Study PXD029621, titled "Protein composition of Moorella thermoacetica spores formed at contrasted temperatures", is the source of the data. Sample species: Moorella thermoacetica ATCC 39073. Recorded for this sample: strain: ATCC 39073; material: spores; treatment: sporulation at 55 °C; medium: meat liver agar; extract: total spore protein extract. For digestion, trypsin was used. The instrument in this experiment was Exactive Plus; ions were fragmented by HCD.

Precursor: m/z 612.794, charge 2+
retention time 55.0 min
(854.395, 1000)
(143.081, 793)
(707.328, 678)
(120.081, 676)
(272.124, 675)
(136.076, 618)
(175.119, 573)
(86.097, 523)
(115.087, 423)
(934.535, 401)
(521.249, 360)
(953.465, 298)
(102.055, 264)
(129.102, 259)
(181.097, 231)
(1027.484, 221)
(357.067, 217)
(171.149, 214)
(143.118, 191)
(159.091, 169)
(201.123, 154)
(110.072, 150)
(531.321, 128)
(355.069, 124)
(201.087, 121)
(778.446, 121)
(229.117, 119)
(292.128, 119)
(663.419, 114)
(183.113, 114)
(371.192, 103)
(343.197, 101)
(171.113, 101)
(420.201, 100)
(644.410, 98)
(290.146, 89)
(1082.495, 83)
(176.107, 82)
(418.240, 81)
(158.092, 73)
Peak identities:
175.12	y1+
420.20	y3+
521.25	y4+
707.33	y5+
854.40	y6+
953.47	y7+
143.08	b2+
272.12	b3+
371.19	b4+
158.09	y1-NH3+
115.09	a2+
343.20	a4+
201.09	internal-AE
201.12	internal-EV-CO
229.12	internal-EV
102.06	Imm-E
120.08	Imm-F
159.09	Imm-W
Call: AAEVFWTNMR
Match probability: 0.99
PTMs: none
Elemental formula: C55H81N15O15S
Theoretical neutral mass: 1223.5757 Da
Intensity explained: 61%
Backbone bonds with an ion: 7 of 9
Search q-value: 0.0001